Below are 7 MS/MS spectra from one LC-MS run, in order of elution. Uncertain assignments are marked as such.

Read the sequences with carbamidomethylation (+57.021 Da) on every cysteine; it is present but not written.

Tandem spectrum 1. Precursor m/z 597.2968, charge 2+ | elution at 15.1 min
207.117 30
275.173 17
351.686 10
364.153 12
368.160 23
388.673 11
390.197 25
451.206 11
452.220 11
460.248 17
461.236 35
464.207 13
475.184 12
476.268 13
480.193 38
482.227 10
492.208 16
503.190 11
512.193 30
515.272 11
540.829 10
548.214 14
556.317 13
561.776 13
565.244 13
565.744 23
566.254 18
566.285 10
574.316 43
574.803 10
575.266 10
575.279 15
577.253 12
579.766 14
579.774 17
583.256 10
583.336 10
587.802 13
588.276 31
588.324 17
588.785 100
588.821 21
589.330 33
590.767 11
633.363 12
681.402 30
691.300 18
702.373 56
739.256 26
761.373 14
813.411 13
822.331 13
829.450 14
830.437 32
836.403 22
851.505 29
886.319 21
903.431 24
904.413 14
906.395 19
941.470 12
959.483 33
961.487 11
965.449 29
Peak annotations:
275.173  y3
390.197  y4
461.236  y5
574.316  y6
702.373  y7
351.686  y7^2+
830.437  y8
959.483  y9
561.776  y10^2+
364.153  b3
492.208  b4
556.317  y6-18
813.411  y8-17
941.470  y9-18
475.184  b4-17
207.117  a2
588.785  prec-17^2+
Putative peptide: AYEQQLADGAK [good]
Molecular formula: C51H80N14O19; Mass error: +5.6 ppm; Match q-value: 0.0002

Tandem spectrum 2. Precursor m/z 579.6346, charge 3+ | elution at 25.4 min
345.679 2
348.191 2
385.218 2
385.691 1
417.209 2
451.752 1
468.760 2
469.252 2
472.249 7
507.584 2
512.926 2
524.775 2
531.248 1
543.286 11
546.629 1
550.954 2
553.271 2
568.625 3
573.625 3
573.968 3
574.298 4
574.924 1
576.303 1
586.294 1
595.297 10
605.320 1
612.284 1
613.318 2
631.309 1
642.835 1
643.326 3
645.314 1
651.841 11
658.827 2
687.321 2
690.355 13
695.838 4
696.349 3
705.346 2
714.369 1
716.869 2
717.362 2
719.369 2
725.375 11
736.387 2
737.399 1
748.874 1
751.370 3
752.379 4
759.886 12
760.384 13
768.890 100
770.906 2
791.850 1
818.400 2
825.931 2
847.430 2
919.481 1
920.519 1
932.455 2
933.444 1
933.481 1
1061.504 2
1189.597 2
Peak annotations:
385.218  y3
472.249  y4
543.286  y5
690.355  y6
345.679  y6^2+
932.455  y8
1061.504  y9
531.248  y9^2+
1189.597  y10
595.297  y10^2+
651.841  y11^2+
725.375  y12^2+
768.890  y13^2+
512.926  y13^3+
919.481  b8
586.294  y10-18^2+
642.835  y11-18^2+
643.326  y11-17^2+
716.869  y12-17^2+
759.886  y13-18^2+
760.384  y13-17^2+
417.209  b4-18
573.625  prec-18^3+
348.191  internal ISF
Putative peptide: SISFLKENQFASHTK [firm]
Molecular formula: C78H121N21O24; Mass error: -4.2 ppm; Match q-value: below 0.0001; Protein match: N-acetyl-gamma-glutamyl-phosphate reductase (argC, A0AAC9D5R4)

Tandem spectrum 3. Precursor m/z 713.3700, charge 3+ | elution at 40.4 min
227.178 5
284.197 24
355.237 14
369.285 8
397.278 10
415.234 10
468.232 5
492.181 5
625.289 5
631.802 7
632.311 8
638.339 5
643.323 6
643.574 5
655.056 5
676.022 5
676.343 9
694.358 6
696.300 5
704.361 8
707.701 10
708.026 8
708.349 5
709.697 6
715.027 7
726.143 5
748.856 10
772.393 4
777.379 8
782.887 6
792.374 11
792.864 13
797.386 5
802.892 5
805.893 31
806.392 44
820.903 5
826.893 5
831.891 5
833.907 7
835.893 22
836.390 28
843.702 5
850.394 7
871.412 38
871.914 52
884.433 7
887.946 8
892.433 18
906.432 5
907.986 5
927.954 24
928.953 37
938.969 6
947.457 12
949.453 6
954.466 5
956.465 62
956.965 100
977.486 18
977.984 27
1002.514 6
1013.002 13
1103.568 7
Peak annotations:
1002.514  y8
1103.568  y9
676.343  y11^2+
777.379  y13^2+
805.893  y14^2+
871.412  y15^2+
927.954  y16^2+
956.465  y17^2+
1013.002  y18^2+
227.178  b2
284.197  b3
397.278  b4
797.386  y14-17^2+
947.457  y17-18^2+
369.285  a4
707.701  prec-17^3+
415.234  internal LGLM
806.392  y14^2+ isotope
871.914  y15^2+ isotope
956.965  y17^2+ isotope
Putative peptide: ILGLMGMATFTEDQNQIKK [firm]
Molecular formula: C93H156N24O29S2; Mass error: -1.4 ppm; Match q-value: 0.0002

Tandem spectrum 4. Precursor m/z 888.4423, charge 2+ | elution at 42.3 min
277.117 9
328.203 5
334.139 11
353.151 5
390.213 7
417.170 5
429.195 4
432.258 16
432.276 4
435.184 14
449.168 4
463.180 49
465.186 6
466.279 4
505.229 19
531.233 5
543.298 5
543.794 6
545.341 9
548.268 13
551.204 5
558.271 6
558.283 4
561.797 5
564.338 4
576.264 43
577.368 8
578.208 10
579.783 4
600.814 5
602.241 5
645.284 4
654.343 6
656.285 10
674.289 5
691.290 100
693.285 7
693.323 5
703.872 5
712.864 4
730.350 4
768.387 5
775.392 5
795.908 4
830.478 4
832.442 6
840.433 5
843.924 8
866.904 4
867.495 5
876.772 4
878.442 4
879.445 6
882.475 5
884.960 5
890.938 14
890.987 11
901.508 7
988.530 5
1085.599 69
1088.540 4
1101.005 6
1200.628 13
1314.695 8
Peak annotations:
432.258  y3
545.341  y4
830.478  y7
901.508  y8
988.530  y9
1085.599  y10
543.298  y10^2+
1200.628  y11
600.814  y11^2+
334.139  b3
463.180  b4
576.264  b5
691.290  b6
712.864  y13-18^2+
843.924  y15-18^2+
435.184  a4
548.268  a5
879.445  prec-18^2+
277.117  internal FE
505.229  internal DFEL
Putative peptide: ADFELDPSADAVIWVK [firm]
Molecular formula: C82H122N18O26; Mass error: -4.3 ppm; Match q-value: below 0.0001

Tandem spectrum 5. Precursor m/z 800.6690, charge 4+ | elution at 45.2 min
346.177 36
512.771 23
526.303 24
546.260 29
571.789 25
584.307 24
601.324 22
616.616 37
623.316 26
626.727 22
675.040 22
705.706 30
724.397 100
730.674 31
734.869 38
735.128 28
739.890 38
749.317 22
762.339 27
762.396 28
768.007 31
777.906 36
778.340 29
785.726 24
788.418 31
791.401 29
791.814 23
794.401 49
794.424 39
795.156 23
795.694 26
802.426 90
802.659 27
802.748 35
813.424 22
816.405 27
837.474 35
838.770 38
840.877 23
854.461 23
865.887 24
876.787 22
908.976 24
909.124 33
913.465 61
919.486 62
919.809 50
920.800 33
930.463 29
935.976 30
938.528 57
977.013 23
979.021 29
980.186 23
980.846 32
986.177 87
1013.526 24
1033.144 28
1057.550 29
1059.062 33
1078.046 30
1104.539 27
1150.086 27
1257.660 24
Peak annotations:
724.397  y6
837.474  y7
938.528  y8
1057.550  y17^2+
1150.086  y19^2+
346.177  b3
Putative peptide: MITVQNTINASINKVWDFWTLPEHITK [tentative]

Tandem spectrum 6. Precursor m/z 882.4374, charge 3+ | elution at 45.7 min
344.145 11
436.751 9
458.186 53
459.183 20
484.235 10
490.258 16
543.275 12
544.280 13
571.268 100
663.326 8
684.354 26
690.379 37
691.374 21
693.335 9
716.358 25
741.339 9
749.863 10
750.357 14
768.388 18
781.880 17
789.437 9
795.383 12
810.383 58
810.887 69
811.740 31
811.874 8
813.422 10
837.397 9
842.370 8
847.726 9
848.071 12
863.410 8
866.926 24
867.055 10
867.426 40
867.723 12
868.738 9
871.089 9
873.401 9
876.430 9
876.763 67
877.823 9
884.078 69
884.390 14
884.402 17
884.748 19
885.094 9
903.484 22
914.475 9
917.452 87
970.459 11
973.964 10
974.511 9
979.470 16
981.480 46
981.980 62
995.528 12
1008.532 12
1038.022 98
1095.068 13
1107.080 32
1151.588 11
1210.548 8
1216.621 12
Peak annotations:
544.280  y5
436.751  y8^2+
716.358  y13^2+
781.880  y14^2+
810.383  y15^2+
866.926  y16^2+
917.452  y17^2+
981.480  y18^2+
1038.022  y19^2+
1151.588  y21^2+
344.145  b3
458.186  b4
571.268  b5
684.354  b6
795.383  b7-17
1008.532  b9-18
543.275  a5
876.430  prec-18^3+
876.763  prec-17^3+
810.887  y15^2+ isotope
867.426  y16^2+ isotope
981.980  y18^2+ isotope
Putative peptide: DVENILQTLGMDLTDDSIKGTPNR [good]
Molecular formula: C110H185N31O42S; Mass error: -4.2 ppm; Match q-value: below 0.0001; Protein match: GTP cyclohydrolase 1 (folE, A0AAC9D0S5)

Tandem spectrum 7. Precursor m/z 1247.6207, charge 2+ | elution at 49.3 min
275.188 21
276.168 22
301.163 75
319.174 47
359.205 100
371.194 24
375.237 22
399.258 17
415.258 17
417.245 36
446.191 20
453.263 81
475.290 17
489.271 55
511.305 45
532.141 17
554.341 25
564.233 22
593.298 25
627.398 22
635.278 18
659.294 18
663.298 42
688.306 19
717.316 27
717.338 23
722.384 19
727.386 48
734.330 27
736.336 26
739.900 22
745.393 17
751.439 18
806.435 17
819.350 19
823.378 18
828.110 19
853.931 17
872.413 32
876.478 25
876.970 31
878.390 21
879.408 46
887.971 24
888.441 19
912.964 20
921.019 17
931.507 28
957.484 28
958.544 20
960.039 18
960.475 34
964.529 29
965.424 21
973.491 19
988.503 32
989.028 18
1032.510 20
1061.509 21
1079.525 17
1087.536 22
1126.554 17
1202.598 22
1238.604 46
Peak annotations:
276.168  y2
375.237  y3
489.271  y4
960.475  y8
1202.598  y10
564.233  b5
663.298  b6
734.330  b7
878.390  b9
965.424  b10
957.484  y18-17^2+
1238.604  prec-18^2+
371.194  internal EAVA
415.258  internal SITI
Putative peptide: TFDEAVAGSSITIELENDINVTR [good]
Molecular formula: C106H172N28O41; Mass error: +1.4 ppm; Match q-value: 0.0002

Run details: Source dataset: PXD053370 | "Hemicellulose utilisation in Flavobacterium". In terms of species, the sample is from Flavobacterium sp. F52. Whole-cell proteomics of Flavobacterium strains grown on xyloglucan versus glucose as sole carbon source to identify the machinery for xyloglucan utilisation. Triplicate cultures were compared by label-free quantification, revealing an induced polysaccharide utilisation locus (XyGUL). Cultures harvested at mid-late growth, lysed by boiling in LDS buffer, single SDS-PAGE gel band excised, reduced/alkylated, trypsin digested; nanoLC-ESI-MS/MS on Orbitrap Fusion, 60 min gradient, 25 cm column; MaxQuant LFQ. Experimental condition: material: whole cells; medium: minimal A medium with glucose. The peptides result from digestion with trypsin. Note that the instrument was Orbitrap Fusion.